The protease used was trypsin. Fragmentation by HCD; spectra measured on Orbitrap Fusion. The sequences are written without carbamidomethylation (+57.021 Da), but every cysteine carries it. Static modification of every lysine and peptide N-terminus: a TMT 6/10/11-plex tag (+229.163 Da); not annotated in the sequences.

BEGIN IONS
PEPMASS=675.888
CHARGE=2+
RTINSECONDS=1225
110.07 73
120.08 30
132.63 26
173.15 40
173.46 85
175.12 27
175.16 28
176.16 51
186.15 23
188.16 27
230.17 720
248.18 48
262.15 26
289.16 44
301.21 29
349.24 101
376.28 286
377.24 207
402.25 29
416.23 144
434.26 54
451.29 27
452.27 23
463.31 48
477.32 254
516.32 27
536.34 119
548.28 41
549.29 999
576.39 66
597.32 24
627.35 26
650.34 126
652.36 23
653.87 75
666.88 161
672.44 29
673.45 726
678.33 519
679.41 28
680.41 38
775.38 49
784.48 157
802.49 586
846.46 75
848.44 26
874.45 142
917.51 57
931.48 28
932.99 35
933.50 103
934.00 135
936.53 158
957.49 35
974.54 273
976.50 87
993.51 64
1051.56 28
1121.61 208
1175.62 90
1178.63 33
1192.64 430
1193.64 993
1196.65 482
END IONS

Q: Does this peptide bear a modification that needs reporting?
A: No, none.

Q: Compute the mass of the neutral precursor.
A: 1349.761 Da, from (m/z − 1.00728) × 2.

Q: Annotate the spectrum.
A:
| m/z | ion |
|---|---|
| 376.28 | y1 +K |
| 477.32 | y2 +T |
| 576.39 | y3 +V |
| 673.45 | y4 +P |
| 802.49 | y5 +E |
| 917.51 | y6 +D |
| 974.54 | y7 +G |
| 377.24 | b1 +F |
| 434.26 | b2 +G |
| 549.29 | b3 +D |
| 678.33 | b4 +E |
| 775.38 | b5 +P |
| 874.45 | b6 +V |
| 784.48 | y5-H2O |
| 957.49 | b7-H2O |
| 349.24 | a1 |
| 650.34 | a4 |
| 846.46 | a6 |
| 666.88 | precursor-H2O++ |
| 120.08 | imm F |
| 230.17 | tag ion |

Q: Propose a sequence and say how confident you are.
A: FGDEPVTK (confidence 99%)

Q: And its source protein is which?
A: Acetyl-coenzyme A synthetase, cytoplasmic (ACSS2, Q9NR19), residues 419 to 426.

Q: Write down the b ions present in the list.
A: b1, b2, b3, b4, b5 and b6.

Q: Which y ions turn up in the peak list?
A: y1, y2, y3, y4, y5, y6 and y7.

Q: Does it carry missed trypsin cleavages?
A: Zero missed sites.